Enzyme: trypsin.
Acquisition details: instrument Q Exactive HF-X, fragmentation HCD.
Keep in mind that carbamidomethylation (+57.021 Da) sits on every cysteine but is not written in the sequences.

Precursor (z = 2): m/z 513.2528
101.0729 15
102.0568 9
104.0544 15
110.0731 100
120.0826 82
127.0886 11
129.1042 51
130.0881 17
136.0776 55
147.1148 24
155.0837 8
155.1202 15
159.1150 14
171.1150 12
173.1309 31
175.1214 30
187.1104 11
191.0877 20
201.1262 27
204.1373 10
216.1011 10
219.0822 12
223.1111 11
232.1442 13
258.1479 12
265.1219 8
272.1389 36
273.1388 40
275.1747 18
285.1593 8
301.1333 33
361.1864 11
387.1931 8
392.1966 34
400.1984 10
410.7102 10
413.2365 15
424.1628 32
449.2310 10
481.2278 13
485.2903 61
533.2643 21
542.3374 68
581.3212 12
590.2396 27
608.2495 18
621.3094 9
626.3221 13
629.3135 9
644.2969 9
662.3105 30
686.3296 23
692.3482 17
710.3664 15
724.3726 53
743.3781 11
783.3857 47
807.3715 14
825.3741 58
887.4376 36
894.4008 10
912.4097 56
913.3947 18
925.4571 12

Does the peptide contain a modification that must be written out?
None.

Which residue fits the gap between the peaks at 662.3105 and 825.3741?
Subtraction gives 163.0636, which matches the residue mass of tyrosine (Y) (163.0633).

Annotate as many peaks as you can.
147.1148 y1; 533.2643 y4; 662.3105 y5; 825.3741 y6; 912.4097 y7; 201.1262 b2; 129.1042 y1-H2O; 130.0881 y1-NH3; 258.1479 y2-H2O; 387.1931 y3-NH3; 644.2969 y5-H2O; 894.4008 y7-H2O; 173.1309 a2; 101.0729 immonium Q; 102.0568 immonium E; 136.0776 immonium Y

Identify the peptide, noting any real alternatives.
* LSYEEQEK [90%]

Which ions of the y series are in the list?
y1, y4, y5, y6 and y7.

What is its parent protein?
AraC family transcriptional regulator (MX635_13085, A0AAW8RC15, Carnobacterium divergens), residues 165 to 172; the same sequence is also encoded elsewhere (other genes: 2).

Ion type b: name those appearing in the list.
b2.

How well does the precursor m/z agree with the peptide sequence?
The theoretical m/z is 513.2429, which gives an error of +19.2 ppm.